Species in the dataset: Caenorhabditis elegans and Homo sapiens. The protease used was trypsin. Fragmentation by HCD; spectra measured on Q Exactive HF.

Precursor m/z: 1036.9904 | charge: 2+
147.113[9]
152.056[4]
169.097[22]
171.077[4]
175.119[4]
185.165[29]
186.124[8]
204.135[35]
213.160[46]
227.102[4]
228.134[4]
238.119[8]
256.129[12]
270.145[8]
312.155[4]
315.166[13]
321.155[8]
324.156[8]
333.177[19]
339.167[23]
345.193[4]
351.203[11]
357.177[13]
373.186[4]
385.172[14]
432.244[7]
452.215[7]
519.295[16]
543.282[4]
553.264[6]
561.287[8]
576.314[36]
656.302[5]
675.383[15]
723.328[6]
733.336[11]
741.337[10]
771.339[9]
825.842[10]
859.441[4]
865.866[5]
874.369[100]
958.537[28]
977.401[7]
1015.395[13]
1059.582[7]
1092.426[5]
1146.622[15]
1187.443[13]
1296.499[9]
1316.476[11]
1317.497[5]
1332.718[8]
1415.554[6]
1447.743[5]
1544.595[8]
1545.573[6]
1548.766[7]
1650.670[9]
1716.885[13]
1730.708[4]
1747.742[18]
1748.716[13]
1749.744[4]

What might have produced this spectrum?
#1 VIIPPEQGFDEDGDEVEGK: 99%

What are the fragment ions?
y1 147.113, y2 204.135, y3 333.177, y4 432.244, y5 561.287, y7 733.336, y9 977.401, y10 1092.426, y15 1650.670, y15++ 825.842, y16 1747.742, y16++ 874.369, b2 213.160, y2-H2O 186.124, y3-H2O 315.166, y5-H2O 543.282, y16-NH3 1730.708, y16-NH3++ 865.866, a2 185.165, internal-PE 227.102, internal-PPE 324.156, internal-PPEQ 452.215, internal-PPEQGF 656.302

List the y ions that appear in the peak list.
y1, y2, y3, y4, y5, y7, y9, y10, y15 and y16.